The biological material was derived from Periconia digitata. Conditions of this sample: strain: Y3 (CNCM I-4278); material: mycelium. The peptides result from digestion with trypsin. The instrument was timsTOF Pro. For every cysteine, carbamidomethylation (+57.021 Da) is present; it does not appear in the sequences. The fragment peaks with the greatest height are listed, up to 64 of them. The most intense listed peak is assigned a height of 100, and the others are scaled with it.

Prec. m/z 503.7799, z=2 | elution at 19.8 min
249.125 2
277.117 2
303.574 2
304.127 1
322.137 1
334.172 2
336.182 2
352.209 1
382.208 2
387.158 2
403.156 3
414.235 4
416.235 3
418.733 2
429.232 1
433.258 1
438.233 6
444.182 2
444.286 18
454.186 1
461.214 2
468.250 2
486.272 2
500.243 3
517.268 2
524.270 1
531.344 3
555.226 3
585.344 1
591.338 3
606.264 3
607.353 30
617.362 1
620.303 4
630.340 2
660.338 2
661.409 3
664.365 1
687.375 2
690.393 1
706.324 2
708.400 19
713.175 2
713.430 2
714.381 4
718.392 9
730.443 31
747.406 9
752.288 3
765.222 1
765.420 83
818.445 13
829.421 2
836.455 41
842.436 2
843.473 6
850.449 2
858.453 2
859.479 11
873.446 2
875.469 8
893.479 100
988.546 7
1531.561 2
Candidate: LGAGTYGIVR - very strong, 99%
Mods: none; Formula: C45H75N13O13; Calculated mass: 1005.5607 Da; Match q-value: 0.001; Protein: calcium/calmodulin-dependent protein kinase (PDIGIT_LOCUS2111, A0A9W4U7H5); Measured neutral mass: 1005.545 Da; Stretches of unproven order: I8-R10
Peak labels:
444.29  y4
607.35  y5
708.40  y6
765.42  y7
836.46  y8
418.73  y8(2+)
893.48  y9
620.30  b7
690.39  y6-18
747.41  y7-18
818.45  y8-18
875.47  y9-18
438.23  y9-18(2+)
382.21  b5-18
304.13  int(GTY-18)
322.14  int(GTY)
334.17  int(YGI)